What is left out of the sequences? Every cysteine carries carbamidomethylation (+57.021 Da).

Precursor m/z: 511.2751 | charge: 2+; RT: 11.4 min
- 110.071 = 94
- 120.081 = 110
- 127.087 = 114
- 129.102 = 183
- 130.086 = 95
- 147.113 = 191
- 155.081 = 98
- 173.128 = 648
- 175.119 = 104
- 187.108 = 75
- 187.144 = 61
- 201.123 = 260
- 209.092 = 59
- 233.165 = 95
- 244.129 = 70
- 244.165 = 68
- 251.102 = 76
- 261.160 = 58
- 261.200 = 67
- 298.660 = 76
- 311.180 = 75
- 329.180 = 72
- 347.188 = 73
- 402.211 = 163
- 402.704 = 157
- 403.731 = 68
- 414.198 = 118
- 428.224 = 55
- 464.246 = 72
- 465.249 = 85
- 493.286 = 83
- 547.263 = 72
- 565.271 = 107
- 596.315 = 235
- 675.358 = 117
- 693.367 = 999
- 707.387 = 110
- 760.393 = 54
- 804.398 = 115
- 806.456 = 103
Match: SLQPPAGSHK, 99%
Modifications: none
Chemical formula: C44H72N14O14
Theoretical neutral mass: 1020.5352 Da
Precursor mass error: +0.4 ppm
Explained intensity: 65%
Bonds covered: 5 of 9
From protein: Ribokinase (A0A0F7SUF5)
Location: 247-256
Species: Phaffia rhodozyma
Labelled peaks:
| m/z | ion |
|---|---|
| 147.113 | y1 |
| 428.224 | y4 |
| 596.315 | y6 |
| 298.660 | y6 2+ |
| 693.367 | y7 |
| 347.188 | y7 2+ |
| 201.123 | b2 |
| 329.180 | b3 |
| 129.102 | y1-H2O |
| 130.086 | y1-NH3 |
| 675.358 | y7-H2O |
| 804.398 | y8-NH3 |
| 402.211 | y8-H2O 2+ |
| 402.704 | y8-NH3 2+ |
| 173.128 | a2 |
| 547.263 | PPAGSH internal |
| 110.071 | imm H |

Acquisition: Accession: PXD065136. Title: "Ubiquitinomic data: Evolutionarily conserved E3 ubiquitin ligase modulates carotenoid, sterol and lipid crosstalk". The sample was sourced from Phaffia rhodozyma. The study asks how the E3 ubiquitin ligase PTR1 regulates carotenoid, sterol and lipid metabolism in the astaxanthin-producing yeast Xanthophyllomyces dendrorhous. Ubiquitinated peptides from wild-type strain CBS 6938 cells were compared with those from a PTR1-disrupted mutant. Proteins were cut into peptides with trypsin. Fragmentation: HCD; instrument: Q Exactive HF-X.